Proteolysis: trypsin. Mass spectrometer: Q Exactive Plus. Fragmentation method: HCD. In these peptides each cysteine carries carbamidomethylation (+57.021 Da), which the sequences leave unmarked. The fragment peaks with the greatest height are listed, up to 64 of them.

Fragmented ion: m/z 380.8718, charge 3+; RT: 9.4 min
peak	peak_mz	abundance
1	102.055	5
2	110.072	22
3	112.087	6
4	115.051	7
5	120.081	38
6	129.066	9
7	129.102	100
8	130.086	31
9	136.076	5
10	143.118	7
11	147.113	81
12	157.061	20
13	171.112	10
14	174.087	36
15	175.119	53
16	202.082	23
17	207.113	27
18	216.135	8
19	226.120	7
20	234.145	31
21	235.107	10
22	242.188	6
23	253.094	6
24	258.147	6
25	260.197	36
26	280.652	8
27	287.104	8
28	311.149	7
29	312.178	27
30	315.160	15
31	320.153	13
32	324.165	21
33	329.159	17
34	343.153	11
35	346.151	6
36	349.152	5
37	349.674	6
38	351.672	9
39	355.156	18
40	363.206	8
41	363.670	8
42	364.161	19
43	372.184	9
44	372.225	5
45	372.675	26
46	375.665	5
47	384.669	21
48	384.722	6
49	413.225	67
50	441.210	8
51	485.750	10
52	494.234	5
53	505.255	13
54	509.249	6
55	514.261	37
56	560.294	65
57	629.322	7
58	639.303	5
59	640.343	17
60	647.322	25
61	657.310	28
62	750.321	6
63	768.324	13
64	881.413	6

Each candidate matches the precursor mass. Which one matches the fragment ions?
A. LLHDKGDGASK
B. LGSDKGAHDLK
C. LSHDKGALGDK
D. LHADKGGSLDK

B, i.e. LGSDKGAHDLK. The number of matched b and y ions is 3 for A, 11 for B, 4 for C and 2 for D.

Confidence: 99%
Assigned peaks: 147.113 y1 | 260.197 y2 | 640.343 y6 | 384.722 y7(2+) | 485.750 y9(2+) | 514.261 y10(2+) | 171.112 b2 | 258.147 b3 | 629.322 b7 | 881.413 b9 | 441.210 b9(2+) | 129.102 y1-H2O | 130.086 y1-NH3 | 242.188 y2-H2O | 505.255 y10-H2O(2+) | 355.156 b4-H2O | 143.118 a2 | 110.072 H immonium